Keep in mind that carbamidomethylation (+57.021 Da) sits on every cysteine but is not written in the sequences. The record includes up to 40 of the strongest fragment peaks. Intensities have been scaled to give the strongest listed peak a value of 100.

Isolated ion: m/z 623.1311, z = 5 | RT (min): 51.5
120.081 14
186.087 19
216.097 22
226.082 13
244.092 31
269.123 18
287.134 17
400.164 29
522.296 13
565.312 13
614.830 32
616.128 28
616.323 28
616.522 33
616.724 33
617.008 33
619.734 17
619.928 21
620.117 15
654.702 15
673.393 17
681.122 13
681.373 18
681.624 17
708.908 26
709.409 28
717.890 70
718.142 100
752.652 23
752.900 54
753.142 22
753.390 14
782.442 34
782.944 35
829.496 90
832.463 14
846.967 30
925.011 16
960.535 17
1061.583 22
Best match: NEFNLESKSTIGVEFATRSIQVDGKTIK
How sure: 90%
Bonds covered: 7 of 27
Stretches of unproven order: N1-E2, F3-T10, G12-V13, T17-K28
Peaks accounted for: {"y14(2+) 13C": 782.94, "y14(2+)": 782.44, "y17(3+)": 617.01, "b2": 244.09, "y15(2+)": 846.97, "y13(2+) 13C": 709.41, "y13(2+)": 708.91, "a2": 216.10, "y12(2+)": 673.39, "y17(2+)": 925.01, "y18(3+)": 654.70, "Imm-F": 120.08, "b2-18": 226.08}

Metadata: Species: Homo sapiens. Protease: trypsin. Precursor fragmentation: HCD.